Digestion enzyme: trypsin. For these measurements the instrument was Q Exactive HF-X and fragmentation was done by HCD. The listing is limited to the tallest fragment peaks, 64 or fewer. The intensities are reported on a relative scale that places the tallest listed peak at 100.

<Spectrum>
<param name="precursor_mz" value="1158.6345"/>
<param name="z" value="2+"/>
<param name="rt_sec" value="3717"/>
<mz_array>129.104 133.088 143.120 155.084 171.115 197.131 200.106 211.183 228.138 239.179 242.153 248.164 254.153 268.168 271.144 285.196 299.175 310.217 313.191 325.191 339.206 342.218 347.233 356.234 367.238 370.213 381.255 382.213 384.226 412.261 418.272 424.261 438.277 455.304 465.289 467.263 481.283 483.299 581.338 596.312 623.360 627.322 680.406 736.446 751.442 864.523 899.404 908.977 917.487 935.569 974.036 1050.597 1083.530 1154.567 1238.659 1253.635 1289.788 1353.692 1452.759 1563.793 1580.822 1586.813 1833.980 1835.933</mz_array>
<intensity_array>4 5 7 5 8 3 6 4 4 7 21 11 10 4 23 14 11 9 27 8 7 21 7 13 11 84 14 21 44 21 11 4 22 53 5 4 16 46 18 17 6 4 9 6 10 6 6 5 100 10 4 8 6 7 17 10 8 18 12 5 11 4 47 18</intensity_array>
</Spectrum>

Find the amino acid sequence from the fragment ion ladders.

The precursor ion (m/z 1158.6345, charge 2+) has a neutral mass of 2315.254 Da.

Beginning at water plus a proton (19.018), read the y ions from the C-terminus:
y2 248.164: +229.146 = tentatively K + T, order unknown
y3 347.233: +99.069 = V
y4 418.272: +71.039 = A
y5 581.338: +163.066 = Y
y6 680.406: +99.068 = V
y7 751.442: +71.036 = A
y8 864.523: +113.081 = L/I
y9 935.569: +71.046 = A
y10 1050.597: +115.028 = D
y12 1238.659: +188.062 = tentatively G + M, or S + T, order unknown
y13 1353.692: +115.033 = D
y14 1452.759: +99.067 = V
y15 1580.822: +128.063 = Q
y 1833.980: +253.158 = tentatively P + R, order unknown
MH+ exceeds the last y ion by 482.28, corresponding to an open gap

b ions, from the N-terminus, starting at a proton (1.007):
b2 171.115: +170.108 = tentatively A + V, or G + L/I, order unknown
b3 242.153: +71.038 = A
b4 313.191: +71.038 = A
b5 370.213: +57.022 = G
b6 483.299: +113.086 = L/I
b 736.446: +253.147 = tentatively P + R, order unknown

Result: <gap 170.108>AAGL<gap 253.147>QVD<gap 188.062>DALAVYAV<gap 229.146>, incomplete where a mass is shown. Any L could be I.

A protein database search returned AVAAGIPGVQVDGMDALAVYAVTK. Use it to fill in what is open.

AV accounts for the 170.108 gap (calc. 170.106).
PGV accounts for the 253.147 gap (calc. 253.143).
GM accounts for the 188.062 gap (calc. 188.062).
TK accounts for the 229.146 gap (calc. 229.143).
Total: 2315.220 Da calculated, 2315.254 Da from the precursor.

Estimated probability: 99%
Annotation:
* 129.10 = y1-H2O
* 143.12 = a2
* 155.08 = internal-PG
* 171.12 = b2
* 200.11 = internal-AAG
* 228.14 = internal-VQ
* 242.15 = b3
* 248.16 = y2
* 254.15 = internal-PGV
* 268.17 = internal-GIP
* 285.20 = a4
* 299.18 = internal-VAAG
* 313.19 = b4
* 325.19 = internal-GIPG
* 339.21 = internal-AGIP
* 342.22 = a5
* 347.23 = y3
* 367.24 = internal-IPGV
* 370.21 = b5
* 382.21 = internal-PGVQ
* 384.23 = internal-GVQV
* 418.27 = y4
* 455.30 = a6
* 465.29 = b6-H2O
* 481.28 = internal-PGVQV
* 483.30 = b6
* 581.34 = y5
* 596.31 = internal-PGVQVD
* 680.41 = y6
* 736.45 = b9
* 751.44 = y7
* 864.52 = y8
* 908.98 = y18-NH3++
* 917.49 = y18++
* 935.57 = y9
* 974.04 = y19++
* 1050.60 = y10
* 1238.66 = y12
* 1353.69 = y13
* 1452.76 = y14
* 1563.79 = y15-NH3
* 1580.82 = y15
* 1833.98 = y18